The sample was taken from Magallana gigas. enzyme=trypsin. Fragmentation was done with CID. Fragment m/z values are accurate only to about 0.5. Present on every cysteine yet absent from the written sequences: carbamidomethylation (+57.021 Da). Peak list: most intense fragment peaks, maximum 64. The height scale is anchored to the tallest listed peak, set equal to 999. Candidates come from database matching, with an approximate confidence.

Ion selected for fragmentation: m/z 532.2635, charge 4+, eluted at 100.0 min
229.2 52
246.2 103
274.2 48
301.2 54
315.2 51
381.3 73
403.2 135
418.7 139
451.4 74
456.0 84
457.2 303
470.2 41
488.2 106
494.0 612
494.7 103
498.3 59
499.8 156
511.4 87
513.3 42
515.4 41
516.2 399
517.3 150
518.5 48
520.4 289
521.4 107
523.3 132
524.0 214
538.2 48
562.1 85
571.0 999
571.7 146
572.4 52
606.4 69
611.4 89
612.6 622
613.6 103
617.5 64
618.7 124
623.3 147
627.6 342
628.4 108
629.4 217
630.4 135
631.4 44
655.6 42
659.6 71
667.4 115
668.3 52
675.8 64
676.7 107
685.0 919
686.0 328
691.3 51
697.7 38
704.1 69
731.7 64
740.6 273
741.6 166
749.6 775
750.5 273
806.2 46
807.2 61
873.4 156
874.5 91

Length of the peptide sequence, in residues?
Residue count: 17.

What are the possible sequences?
CIELIEDLTEDKDNYKK (firm)

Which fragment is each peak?
m/z 246.2: a2+
m/z 274.2: b2+
m/z 403.2: b3+
m/z 418.7: y10+++
m/z 456.0: y7++
m/z 457.2: y11+++
m/z 494.0: b8++
m/z 498.3: b4-H2O+
m/z 516.2: b4+
m/z 517.3: b4+ isotope
m/z 520.4: y8++
m/z 571.0: y9++
m/z 611.4: b5-H2O+
m/z 627.6: y10++
m/z 629.4: b5+
m/z 667.4: y5+
m/z 668.3: y5+ isotope
m/z 685.0: y11++
m/z 749.6: y12++
m/z 806.2: y13++
m/z 873.4: b7+
m/z 874.5: b7+ isotope

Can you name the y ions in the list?
y5, y7, y8, y9, y10, y11, y12 and y13.

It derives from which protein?
Histidine kinase/HSP90-like ATPase domain-containing protein (A0A8W8HTP1), residues 432 to 448; it is shared, with other genes numbering 7.

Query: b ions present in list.
b2, b3, b4, b5, b7 and b8.

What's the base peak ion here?
That peak, m/z 571.0, is y9++: the last 9 residues (TEDKDNYKK), charge 2+.